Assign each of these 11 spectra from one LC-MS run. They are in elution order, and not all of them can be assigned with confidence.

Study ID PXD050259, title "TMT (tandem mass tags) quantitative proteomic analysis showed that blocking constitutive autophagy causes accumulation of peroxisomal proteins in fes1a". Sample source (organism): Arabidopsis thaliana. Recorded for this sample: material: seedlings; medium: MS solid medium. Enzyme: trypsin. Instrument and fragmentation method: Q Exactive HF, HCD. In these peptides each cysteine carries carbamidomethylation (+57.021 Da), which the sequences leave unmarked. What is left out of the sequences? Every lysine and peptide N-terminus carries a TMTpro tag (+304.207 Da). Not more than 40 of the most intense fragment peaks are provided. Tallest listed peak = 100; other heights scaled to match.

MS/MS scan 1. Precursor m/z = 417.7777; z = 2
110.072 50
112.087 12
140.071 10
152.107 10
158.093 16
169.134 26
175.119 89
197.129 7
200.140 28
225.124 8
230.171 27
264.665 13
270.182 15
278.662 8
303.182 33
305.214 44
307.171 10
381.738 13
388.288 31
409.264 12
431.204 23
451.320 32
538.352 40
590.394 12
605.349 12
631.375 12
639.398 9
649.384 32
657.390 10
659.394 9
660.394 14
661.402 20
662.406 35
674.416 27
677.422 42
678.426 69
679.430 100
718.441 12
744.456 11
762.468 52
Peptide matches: unassigned

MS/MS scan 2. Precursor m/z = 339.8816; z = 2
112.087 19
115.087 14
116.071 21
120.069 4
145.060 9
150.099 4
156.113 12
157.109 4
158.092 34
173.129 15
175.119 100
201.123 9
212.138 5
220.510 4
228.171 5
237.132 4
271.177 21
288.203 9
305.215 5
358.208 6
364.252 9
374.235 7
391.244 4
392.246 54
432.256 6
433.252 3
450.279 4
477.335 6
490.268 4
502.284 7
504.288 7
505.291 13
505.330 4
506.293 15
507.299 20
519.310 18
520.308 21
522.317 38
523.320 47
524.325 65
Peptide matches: not identified

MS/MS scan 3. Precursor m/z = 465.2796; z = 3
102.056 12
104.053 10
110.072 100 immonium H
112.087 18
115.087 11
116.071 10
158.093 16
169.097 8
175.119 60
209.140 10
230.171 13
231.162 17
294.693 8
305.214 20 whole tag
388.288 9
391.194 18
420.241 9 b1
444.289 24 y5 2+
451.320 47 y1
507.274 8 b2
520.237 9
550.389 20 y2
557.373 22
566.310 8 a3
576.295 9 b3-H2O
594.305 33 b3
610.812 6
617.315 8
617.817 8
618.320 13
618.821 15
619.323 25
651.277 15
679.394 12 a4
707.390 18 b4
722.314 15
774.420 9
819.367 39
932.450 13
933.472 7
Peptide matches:
  DSSIHVK: probable, 90%
Mass error: -3.8 ppm | Share of listed intensity explained: 42% | Stretches of unproven order: none
Likely co-fragmented peptide: RLPAMESER, charge 3, m/z 464.92; its peaks: y1 175.119, y3 391.194, y4 520.237, y5 651.277, y6 722.314, y7 819.367, y8 932.450

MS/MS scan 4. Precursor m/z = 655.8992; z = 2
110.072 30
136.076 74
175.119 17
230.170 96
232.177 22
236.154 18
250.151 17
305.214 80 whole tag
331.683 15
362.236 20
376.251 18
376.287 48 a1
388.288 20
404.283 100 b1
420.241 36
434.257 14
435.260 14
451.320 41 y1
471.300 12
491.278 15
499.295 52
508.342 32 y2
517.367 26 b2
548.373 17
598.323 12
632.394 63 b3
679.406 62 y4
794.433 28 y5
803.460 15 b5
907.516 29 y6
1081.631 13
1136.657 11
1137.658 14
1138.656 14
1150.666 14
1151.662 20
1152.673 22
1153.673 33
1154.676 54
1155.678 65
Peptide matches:
  VIDGNGK: likely, 75%

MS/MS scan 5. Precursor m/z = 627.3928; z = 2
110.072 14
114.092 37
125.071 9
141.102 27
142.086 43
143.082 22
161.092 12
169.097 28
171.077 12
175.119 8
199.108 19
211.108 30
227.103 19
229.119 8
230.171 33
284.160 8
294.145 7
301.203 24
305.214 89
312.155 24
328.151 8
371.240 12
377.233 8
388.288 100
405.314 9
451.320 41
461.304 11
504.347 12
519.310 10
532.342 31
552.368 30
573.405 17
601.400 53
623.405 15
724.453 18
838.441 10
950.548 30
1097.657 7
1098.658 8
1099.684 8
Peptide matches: no confident match

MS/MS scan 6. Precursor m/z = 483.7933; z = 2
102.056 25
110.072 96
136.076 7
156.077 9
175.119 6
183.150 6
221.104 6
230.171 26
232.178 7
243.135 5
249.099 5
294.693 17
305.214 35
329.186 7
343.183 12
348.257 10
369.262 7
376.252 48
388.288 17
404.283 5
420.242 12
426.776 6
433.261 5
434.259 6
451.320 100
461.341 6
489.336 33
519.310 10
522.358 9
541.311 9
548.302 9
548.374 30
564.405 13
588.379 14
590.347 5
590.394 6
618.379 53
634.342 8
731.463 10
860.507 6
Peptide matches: no confident match

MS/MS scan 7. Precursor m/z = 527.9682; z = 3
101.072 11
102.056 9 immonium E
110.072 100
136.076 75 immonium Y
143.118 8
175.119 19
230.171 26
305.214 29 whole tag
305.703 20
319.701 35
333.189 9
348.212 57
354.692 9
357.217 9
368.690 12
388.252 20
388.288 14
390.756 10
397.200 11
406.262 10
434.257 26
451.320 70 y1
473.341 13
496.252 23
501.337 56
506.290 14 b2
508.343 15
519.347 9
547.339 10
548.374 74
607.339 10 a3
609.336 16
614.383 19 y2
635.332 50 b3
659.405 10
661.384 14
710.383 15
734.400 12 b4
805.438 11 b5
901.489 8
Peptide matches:
  SNEVAYYK: probable, 85%
Mass error: +8.3 ppm | Share of listed intensity explained: 31% | Stretches of unproven order: S1-N2

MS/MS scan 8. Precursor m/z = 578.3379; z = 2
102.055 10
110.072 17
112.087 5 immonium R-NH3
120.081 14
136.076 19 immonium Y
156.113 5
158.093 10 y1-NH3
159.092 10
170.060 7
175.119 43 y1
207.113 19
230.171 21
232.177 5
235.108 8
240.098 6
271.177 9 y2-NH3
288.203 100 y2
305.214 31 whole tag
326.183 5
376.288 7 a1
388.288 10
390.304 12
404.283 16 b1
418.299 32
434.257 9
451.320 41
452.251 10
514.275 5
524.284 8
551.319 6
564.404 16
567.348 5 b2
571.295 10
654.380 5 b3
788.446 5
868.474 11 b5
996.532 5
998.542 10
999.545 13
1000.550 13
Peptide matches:
  VYSVDIR: likely, 70%

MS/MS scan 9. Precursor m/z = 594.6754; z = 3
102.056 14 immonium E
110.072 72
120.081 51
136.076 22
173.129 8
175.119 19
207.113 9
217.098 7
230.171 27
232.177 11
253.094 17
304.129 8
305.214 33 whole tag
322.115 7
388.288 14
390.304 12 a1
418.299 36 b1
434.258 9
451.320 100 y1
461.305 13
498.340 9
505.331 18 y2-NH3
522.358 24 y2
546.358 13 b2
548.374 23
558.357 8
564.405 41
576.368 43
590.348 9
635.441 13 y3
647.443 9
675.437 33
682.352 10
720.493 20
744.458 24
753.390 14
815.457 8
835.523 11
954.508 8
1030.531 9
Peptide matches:
  LQGNEDSVLAK: possible, 45%

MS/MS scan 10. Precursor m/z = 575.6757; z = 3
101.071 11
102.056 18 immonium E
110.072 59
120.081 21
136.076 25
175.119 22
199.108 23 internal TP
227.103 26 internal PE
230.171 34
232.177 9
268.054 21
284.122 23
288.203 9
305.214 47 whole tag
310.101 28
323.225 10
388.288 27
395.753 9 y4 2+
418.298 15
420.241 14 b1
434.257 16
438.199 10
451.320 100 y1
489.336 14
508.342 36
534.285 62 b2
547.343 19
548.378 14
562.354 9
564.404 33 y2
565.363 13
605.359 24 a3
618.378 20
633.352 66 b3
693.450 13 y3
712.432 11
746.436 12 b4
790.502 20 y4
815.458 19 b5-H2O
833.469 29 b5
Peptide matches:
  DNVISTPEIK picked at isotope +1: probable, 90%
Share of listed intensity explained: 52% | Stretches of unproven order: none

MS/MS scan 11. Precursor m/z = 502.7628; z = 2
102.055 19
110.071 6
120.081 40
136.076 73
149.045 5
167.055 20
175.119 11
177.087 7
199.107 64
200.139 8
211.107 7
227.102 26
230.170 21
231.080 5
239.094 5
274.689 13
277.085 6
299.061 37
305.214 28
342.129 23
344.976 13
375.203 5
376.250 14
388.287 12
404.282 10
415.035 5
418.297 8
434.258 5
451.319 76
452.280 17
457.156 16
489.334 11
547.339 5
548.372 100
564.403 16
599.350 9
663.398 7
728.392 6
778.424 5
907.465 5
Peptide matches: unknown